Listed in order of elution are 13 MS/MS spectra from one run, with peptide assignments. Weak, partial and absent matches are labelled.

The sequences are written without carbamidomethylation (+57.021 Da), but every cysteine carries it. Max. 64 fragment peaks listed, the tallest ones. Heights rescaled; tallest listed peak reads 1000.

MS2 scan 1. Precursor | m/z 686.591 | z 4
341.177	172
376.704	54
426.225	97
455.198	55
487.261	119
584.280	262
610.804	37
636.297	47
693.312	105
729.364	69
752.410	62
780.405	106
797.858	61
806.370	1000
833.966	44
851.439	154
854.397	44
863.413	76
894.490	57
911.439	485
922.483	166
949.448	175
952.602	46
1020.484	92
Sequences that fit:
- NRPSEPVAAPLPQNDHAGYGGQPAGSR, 90%
Chemical formula: C116H179N39O39 | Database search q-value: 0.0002
Peak assignments:
341.177	172 <n/a>
376.704	54 <n/a>
426.225	97 <b(8)²⁺>
455.198	55 <n/a>
487.261	119 <y(5)>
584.280	262 <b(5)>
610.804	37 <n/a>
636.297	47 <n/a>
693.312	105 <n/a>
729.364	69 <y(8)>
752.410	62 <a(7)>
780.405	106 <b(7)>
797.858	61 <y(16)-NH3²⁺>
806.370	1000 <y(16)²⁺>
833.966	44 <n/a>
851.439	154 <b(8)>
854.397	44 <y(17)-NH3²⁺>
863.413	76 <n/a>
894.490	57 <n/a>
911.439	485 <y(18)²⁺>
922.483	166 <b(9)>
949.448	175 <y(10)>
952.602	46 <n/a>
1020.484	92 <y(11)>

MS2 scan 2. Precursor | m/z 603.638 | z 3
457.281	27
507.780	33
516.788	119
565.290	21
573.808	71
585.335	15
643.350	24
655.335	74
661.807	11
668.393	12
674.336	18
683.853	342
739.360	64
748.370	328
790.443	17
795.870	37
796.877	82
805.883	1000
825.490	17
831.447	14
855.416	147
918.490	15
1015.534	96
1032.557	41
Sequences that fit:
- VVDEQHKHCSPRFK(ac), 45%
- VVDEQHK(ac)HCSPRFK, 30%
- something else, 25%
The fragments leave the site open.
Peak assignments, assuming the first:
457.281	27 <n/a>
507.780	33 <n/a>
516.788	119 <n/a>
565.290	21 <n/a>
573.808	71 <n/a>
585.335	15 <n/a>
643.350	24 <n/a>
655.335	74 <n/a>
661.807	11 <n/a>
668.393	12 <n/a>
674.336	18 <n/a>
683.853	342 <y(10)²⁺>
739.360	64 <y(11)-H2O²⁺>
748.370	328 <y(11)²⁺>
790.443	17 <n/a>
795.870	37 <n/a>
796.877	82 <y(12)-H2O²⁺>
805.883	1000 <y(12)²⁺>
825.490	17 <n/a>
831.447	14 <n/a>
855.416	147 <y(13)²⁺>
918.490	15 <n/a>
1015.534	96 <n/a>
1032.557	41 <n/a>

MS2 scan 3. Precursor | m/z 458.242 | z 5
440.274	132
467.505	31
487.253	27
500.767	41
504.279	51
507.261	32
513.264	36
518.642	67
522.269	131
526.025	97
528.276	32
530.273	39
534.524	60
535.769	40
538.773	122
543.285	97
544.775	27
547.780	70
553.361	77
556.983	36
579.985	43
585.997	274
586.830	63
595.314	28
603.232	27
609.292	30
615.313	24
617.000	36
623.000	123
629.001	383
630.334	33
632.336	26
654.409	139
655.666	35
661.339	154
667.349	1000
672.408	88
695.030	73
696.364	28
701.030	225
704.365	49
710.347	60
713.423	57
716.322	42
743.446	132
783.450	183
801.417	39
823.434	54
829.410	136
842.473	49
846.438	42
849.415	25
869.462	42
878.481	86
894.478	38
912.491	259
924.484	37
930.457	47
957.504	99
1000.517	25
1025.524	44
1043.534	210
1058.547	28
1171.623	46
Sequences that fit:
- VSTDESDRLLKMEETLHKR, 99%
Chemical formula: C95H163N29O34S | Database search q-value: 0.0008 | Source protein: Chaperone protein ClpC1, chloroplastic (CLPC1, Q9FI56)
Peak assignments:
440.274	132 <y(3)>
467.505	31 <n/a>
487.253	27 <n/a>
500.767	41 <n/a>
504.279	51 <n/a>
507.261	32 <n/a>
513.264	36 <y(8)-H2O²⁺>
518.642	67 <y(12)³⁺>
522.269	131 <y(8)²⁺>
526.025	97 <n/a>
528.276	32 <n/a>
530.273	39 <n/a>
534.524	60 <n/a>
535.769	40 <n/a>
538.773	122 <n/a>
543.285	97 <n/a>
544.775	27 <n/a>
547.780	70 <n/a>
553.361	77 <y(4)>
556.983	36 <y(13)³⁺>
579.985	43 <n/a>
585.997	274 <y(14)³⁺>
586.830	63 <n/a>
595.314	28 <n/a>
603.232	27 <n/a>
609.292	30 <n/a>
615.313	24 <n/a>
617.000	36 <n/a>
623.000	123 <n/a>
629.001	383 <y(15)³⁺>
630.334	33 <n/a>
632.336	26 <n/a>
654.409	139 <y(5)>
655.666	35 <n/a>
661.339	154 <n/a>
667.349	1000 <y(16)³⁺>
672.408	88 <n/a>
695.030	73 <n/a>
696.364	28 <n/a>
701.030	225 <y(17)³⁺>
704.365	49 <n/a>
710.347	60 <n/a>
713.423	57 <n/a>
716.322	42 <n/a>
743.446	132 <n/a>
783.450	183 <y(6)>
801.417	39 <n/a>
823.434	54 <n/a>
829.410	136 <n/a>
842.473	49 <n/a>
846.438	42 <n/a>
849.415	25 <n/a>
869.462	42 <y(14)-H2O²⁺>
878.481	86 <y(14)²⁺>
894.478	38 <y(7)-H2O>
912.491	259 <y(7)>
924.484	37 <n/a>
930.457	47 <n/a>
957.504	99 <n/a>
1000.517	25 <y(16)²⁺>
1025.524	44 <y(8)-H2O>
1043.534	210 <y(8)>
1058.547	28 <n/a>
1171.623	46 <y(9)>

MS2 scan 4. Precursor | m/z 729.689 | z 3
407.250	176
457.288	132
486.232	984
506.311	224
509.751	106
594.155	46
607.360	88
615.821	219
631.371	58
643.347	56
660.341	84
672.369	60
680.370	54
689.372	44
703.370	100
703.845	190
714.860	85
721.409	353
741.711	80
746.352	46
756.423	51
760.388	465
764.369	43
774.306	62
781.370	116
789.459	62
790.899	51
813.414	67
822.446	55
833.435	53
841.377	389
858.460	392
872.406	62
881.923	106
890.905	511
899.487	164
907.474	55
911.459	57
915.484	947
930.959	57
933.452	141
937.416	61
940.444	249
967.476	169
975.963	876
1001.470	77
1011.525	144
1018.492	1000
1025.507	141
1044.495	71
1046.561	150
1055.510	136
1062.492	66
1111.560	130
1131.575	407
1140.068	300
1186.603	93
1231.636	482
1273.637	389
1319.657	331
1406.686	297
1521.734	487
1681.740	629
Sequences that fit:
- HVAVVCDSSTICHNTFLAR, 99%
Chemical formula: C92H147N29O29S2 | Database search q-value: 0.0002
Peak assignments:
407.250	176 <n/a>
457.288	132 <n/a>
486.232	984 <n/a>
506.311	224 <b(5)>
509.751	106 <y(8)²⁺>
594.155	46 <n/a>
607.360	88 <y(5)>
615.821	219 <n/a>
631.371	58 <n/a>
643.347	56 <n/a>
660.341	84 <y(11)²⁺>
672.369	60 <n/a>
680.370	54 <n/a>
689.372	44 <n/a>
703.370	100 <n/a>
703.845	190 <y(12)²⁺>
714.860	85 <n/a>
721.409	353 <y(6)>
741.711	80 <n/a>
746.352	46 <n/a>
756.423	51 <n/a>
760.388	465 <n/a>
764.369	43 <n/a>
774.306	62 <n/a>
781.370	116 <b(7)>
789.459	62 <n/a>
790.899	51 <n/a>
813.414	67 <n/a>
822.446	55 <n/a>
833.435	53 <n/a>
841.377	389 <b(15)²⁺>
858.460	392 <y(7)>
872.406	62 <n/a>
881.923	106 <n/a>
890.905	511 <y(15)²⁺>
899.487	164 <n/a>
907.474	55 <n/a>
911.459	57 <n/a>
915.484	947 <n/a>
930.959	57 <n/a>
933.452	141 <n/a>
937.416	61 <b(9)-H2O>
940.444	249 <y(16)²⁺>
967.476	169 <n/a>
975.963	876 <y(17)²⁺>
1001.470	77 <y(8)-NH3>
1011.525	144 <n/a>
1018.492	1000 <y(8)>
1025.507	141 <y(18)²⁺>
1044.495	71 <n/a>
1046.561	150 <n/a>
1055.510	136 <n/a>
1062.492	66 <n/a>
1111.560	130 <n/a>
1131.575	407 <y(9)>
1140.068	300 <n/a>
1186.603	93 <n/a>
1231.636	482 <n/a>
1273.637	389 <n/a>
1319.657	331 <y(11)>
1406.686	297 <y(12)>
1521.734	487 <y(13)>
1681.740	629 <b(15)>

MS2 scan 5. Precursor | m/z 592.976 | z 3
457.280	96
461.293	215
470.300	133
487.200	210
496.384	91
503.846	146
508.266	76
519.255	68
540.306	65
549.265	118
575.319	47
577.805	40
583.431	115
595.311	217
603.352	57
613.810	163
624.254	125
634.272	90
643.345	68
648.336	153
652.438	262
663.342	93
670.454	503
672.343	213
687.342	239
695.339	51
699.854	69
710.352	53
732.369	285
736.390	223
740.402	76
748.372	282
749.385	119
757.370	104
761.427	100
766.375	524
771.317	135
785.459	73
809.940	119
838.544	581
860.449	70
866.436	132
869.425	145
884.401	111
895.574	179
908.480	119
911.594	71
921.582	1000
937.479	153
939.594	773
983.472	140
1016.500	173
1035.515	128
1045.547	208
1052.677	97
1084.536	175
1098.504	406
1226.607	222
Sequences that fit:
- SAFKDVIFHHSFDVK, 99%
Chemical formula: C84H121N21O22 | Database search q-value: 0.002
Peak assignments:
457.280	96 <n/a>
461.293	215 <n/a>
470.300	133 <n/a>
487.200	210 <n/a>
496.384	91 <n/a>
503.846	146 <n/a>
508.266	76 <n/a>
519.255	68 <n/a>
540.306	65 <n/a>
549.265	118 <b(5)>
575.319	47 <n/a>
577.805	40 <n/a>
583.431	115 <n/a>
595.311	217 <y(5)>
603.352	57 <n/a>
613.810	163 <n/a>
624.254	125 <n/a>
634.272	90 <n/a>
643.345	68 <n/a>
648.336	153 <b(6)>
652.438	262 <n/a>
663.342	93 <y(11)-H2O²⁺>
670.454	503 <n/a>
672.343	213 <y(11)²⁺>
687.342	239 <n/a>
695.339	51 <n/a>
699.854	69 <b(12)-H2O²⁺>
710.352	53 <n/a>
732.369	285 <y(6)>
736.390	223 <y(12)²⁺>
740.402	76 <n/a>
748.372	282 <n/a>
749.385	119 <n/a>
757.370	104 <b(13)-H2O²⁺>
761.427	100 <b(7)>
766.375	524 <b(13)²⁺>
771.317	135 <n/a>
785.459	73 <n/a>
809.940	119 <n/a>
838.544	581 <n/a>
860.449	70 <n/a>
866.436	132 <n/a>
869.425	145 <y(7)>
884.401	111 <n/a>
895.574	179 <n/a>
908.480	119 <b(8)>
911.594	71 <n/a>
921.582	1000 <n/a>
937.479	153 <n/a>
939.594	773 <n/a>
983.472	140 <n/a>
1016.500	173 <y(8)>
1035.515	128 <n/a>
1045.547	208 <b(9)>
1052.677	97 <n/a>
1084.536	175 <n/a>
1098.504	406 <n/a>
1226.607	222 <n/a>

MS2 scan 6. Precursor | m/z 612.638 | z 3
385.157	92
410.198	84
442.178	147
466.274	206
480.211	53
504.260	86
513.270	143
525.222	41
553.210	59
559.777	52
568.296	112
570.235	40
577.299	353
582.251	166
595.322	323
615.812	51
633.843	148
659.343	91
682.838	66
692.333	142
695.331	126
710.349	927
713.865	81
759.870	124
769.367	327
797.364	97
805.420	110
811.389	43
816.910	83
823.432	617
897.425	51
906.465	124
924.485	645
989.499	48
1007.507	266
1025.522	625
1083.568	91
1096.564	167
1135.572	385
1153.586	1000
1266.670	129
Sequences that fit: unassigned

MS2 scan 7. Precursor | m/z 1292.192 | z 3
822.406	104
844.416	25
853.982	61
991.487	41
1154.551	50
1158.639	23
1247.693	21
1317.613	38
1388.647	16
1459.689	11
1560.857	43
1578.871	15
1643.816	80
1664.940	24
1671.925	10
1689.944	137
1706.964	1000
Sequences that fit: not identified

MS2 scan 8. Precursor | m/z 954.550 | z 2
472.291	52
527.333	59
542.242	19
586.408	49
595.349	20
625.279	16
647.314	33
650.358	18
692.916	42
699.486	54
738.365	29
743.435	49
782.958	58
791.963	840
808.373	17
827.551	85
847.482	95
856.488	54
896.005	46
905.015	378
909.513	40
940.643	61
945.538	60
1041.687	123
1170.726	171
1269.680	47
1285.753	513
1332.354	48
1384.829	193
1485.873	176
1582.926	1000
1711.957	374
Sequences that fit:
- VPEPTVDETIQILKGLR, 99%
Chemical formula: C85H146N22O27 | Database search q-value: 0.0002 | Source protein: Chaperone protein ClpC1, chloroplastic (CLPC1, Q9FI56)
Peak assignments:
472.291	52 <n/a>
527.333	59 <n/a>
542.242	19 <n/a>
586.408	49 <y(5)>
595.349	20 <n/a>
625.279	16 <n/a>
647.314	33 <n/a>
650.358	18 <n/a>
692.916	42 <y(12)²⁺>
699.486	54 <y(6)>
738.365	29 <b(7)>
743.435	49 <y(13)²⁺>
782.958	58 <y(14)-H2O²⁺>
791.963	840 <y(14)²⁺>
808.373	17 <n/a>
827.551	85 <y(7)>
847.482	95 <y(15)-H2O²⁺>
856.488	54 <y(15)²⁺>
896.005	46 <y(16)-H2O²⁺>
905.015	378 <y(16)²⁺>
909.513	40 <n/a>
940.643	61 <y(8)>
945.538	60 <precursor-H2O²⁺>
1041.687	123 <y(9)>
1170.726	171 <y(10)>
1269.680	47 <n/a>
1285.753	513 <y(11)>
1332.354	48 <n/a>
1384.829	193 <y(12)>
1485.873	176 <y(13)>
1582.926	1000 <y(14)>
1711.957	374 <y(15)>

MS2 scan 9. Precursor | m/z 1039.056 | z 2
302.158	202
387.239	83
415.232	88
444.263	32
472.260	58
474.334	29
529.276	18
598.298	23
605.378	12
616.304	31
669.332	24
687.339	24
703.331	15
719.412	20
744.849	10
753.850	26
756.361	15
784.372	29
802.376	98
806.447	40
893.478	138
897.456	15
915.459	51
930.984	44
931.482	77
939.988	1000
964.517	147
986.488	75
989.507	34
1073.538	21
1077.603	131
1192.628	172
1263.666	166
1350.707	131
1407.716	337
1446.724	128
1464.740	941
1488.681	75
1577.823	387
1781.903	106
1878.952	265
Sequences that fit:
- VVPGFLGGSADLASSNMTLLK, 99%
Chemical formula: C92H153N23O29S | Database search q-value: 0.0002
Peak assignments:
302.158	202 <n/a>
387.239	83 <n/a>
415.232	88 <internal-PGFL>
444.263	32 <n/a>
472.260	58 <internal-PGFLG>
474.334	29 <y(4)>
529.276	18 <internal-PGFLGG>
598.298	23 <n/a>
605.378	12 <y(5)>
616.304	31 <n/a>
669.332	24 <n/a>
687.339	24 <n/a>
703.331	15 <n/a>
719.412	20 <y(6)>
744.849	10 <n/a>
753.850	26 <n/a>
756.361	15 <n/a>
784.372	29 <n/a>
802.376	98 <n/a>
806.447	40 <y(7)>
893.478	138 <y(8)>
897.456	15 <n/a>
915.459	51 <n/a>
930.984	44 <y(19)-H2O²⁺>
931.482	77 <y(19)-NH3²⁺>
939.988	1000 <y(19)²⁺>
964.517	147 <y(9)>
986.488	75 <n/a>
989.507	34 <n/a>
1073.538	21 <n/a>
1077.603	131 <y(10)>
1192.628	172 <y(11)>
1263.666	166 <y(12)>
1350.707	131 <y(13)>
1407.716	337 <y(14)>
1446.724	128 <y(15)-H2O>
1464.740	941 <y(15)>
1488.681	75 <n/a>
1577.823	387 <y(16)>
1781.903	106 <y(18)>
1878.952	265 <y(19)>

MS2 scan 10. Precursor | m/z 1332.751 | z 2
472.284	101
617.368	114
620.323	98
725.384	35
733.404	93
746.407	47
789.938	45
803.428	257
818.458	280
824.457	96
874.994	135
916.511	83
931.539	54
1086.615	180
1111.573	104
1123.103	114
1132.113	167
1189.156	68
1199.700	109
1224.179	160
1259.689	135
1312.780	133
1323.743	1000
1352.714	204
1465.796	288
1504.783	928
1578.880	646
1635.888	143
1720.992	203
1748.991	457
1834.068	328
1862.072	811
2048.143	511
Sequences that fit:
- RLGHNFVGTEQILLGLIGEGTGIAAK, 99%
Chemical formula: C119H198N34O35 | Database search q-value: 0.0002
Peak assignments:
472.284	101 <n/a>
617.368	114 <y(7)>
620.323	98 <n/a>
725.384	35 <b(6)>
733.404	93 <b(13)²⁺>
746.407	47 <y(8)>
789.938	45 <b(14)²⁺>
803.428	257 <y(9)>
818.458	280 <b(15)²⁺>
824.457	96 <b(7)>
874.994	135 <b(16)²⁺>
916.511	83 <y(10)>
931.539	54 <b(17)²⁺>
1086.615	180 <y(12)>
1111.573	104 <b(10)>
1123.103	114 <b(22)-H2O²⁺>
1132.113	167 <b(22)²⁺>
1189.156	68 <y(24)-H2O²⁺>
1199.700	109 <y(13)>
1224.179	160 <b(24)²⁺>
1259.689	135 <b(25)²⁺>
1312.780	133 <y(14)>
1323.743	1000 <precursor-H2O²⁺>
1352.714	204 <b(12)>
1465.796	288 <b(13)>
1504.783	928 <n/a>
1578.880	646 <b(14)>
1635.888	143 <b(15)>
1720.992	203 <a(16)>
1748.991	457 <b(16)>
1834.068	328 <a(17)>
1862.072	811 <b(17)>
2048.143	511 <b(19)>

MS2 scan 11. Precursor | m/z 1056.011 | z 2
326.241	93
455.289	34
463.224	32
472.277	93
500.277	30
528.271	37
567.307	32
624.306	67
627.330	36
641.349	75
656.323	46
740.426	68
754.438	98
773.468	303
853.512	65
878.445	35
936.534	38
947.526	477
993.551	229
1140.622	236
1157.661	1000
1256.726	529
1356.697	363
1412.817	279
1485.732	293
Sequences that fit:
- VTFDYETDFGYPGAFLIR, 90%
Chemical formula: C101H139N21O29 | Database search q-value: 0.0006
Peak assignments:
326.241	93 <n/a>
455.289	34 <n/a>
463.224	32 <b(4)>
472.277	93 <n/a>
500.277	30 <n/a>
528.271	37 <n/a>
567.307	32 <n/a>
624.306	67 <n/a>
627.330	36 <n/a>
641.349	75 <n/a>
656.323	46 <n/a>
740.426	68 <n/a>
754.438	98 <n/a>
773.468	303 <y(7)>
853.512	65 <n/a>
878.445	35 <n/a>
936.534	38 <y(8)>
947.526	477 <n/a>
993.551	229 <y(9)>
1140.622	236 <y(10)>
1157.661	1000 <n/a>
1256.726	529 <n/a>
1356.697	363 <y(12)>
1412.817	279 <n/a>
1485.732	293 <y(13)>
Likely interfering peptide: ILVIEEGVVPIPIIGADAYK, 2+, precursor 1055.12. Ions: b(7) 754.438, y(9) 947.526, y(11) 1157.661, y(12) 1256.726, y(14) 1412.817

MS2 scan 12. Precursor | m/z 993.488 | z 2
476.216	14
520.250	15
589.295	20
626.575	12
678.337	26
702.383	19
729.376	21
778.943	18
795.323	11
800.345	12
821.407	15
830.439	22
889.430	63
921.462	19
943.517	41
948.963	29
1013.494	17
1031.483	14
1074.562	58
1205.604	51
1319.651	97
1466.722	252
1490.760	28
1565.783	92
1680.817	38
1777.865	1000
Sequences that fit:
- AHPDVFNMMLQILEDGR, 99%
Chemical formula: C86H136N24O26S2 | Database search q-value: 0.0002
Peak assignments:
476.216	14 <y(4)>
520.250	15 <b(5)>
589.295	20 <y(5)>
626.575	12 <n/a>
678.337	26 <n/a>
702.383	19 <y(6)>
729.376	21 <n/a>
778.943	18 <n/a>
795.323	11 <n/a>
800.345	12 <n/a>
821.407	15 <n/a>
830.439	22 <y(7)>
889.430	63 <y(15)²⁺>
921.462	19 <n/a>
943.517	41 <y(8)>
948.963	29 <y(16)-H2O²⁺>
1013.494	17 <n/a>
1031.483	14 <n/a>
1074.562	58 <y(9)>
1205.604	51 <y(10)>
1319.651	97 <y(11)>
1466.722	252 <y(12)>
1490.760	28 <n/a>
1565.783	92 <y(13)>
1680.817	38 <y(14)>
1777.865	1000 <y(15)>

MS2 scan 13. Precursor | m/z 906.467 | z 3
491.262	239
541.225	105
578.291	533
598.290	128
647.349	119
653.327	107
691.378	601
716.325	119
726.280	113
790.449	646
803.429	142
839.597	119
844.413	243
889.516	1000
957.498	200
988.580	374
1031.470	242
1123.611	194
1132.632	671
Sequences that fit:
- DIKEGDSVIVDVDAEGSVVVLSGTTGR, 90%
Chemical formula: C114H193N31O45 | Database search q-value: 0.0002
Peak assignments:
491.262	239 <y(5)>
541.225	105 <n/a>
578.291	533 <y(6)>
598.290	128 <n/a>
647.349	119 <n/a>
653.327	107 <n/a>
691.378	601 <y(7)>
716.325	119 <n/a>
726.280	113 <n/a>
790.449	646 <y(8)>
803.429	142 <n/a>
839.597	119 <n/a>
844.413	243 <b(8)>
889.516	1000 <y(9)>
957.498	200 <b(9)>
988.580	374 <y(10)>
1031.470	242 <n/a>
1123.611	194 <n/a>
1132.632	671 <y(12)>

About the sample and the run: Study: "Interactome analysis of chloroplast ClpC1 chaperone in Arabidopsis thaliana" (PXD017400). Source species: Arabidopsis thaliana. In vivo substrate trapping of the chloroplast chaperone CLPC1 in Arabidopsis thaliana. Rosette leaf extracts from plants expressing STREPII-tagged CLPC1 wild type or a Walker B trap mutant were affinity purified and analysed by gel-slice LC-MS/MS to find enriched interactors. Experimental condition: material: rosette leaf, StrepTactin affinity eluate. Digestion protease: trypsin. The measurements were made on Q Exactive.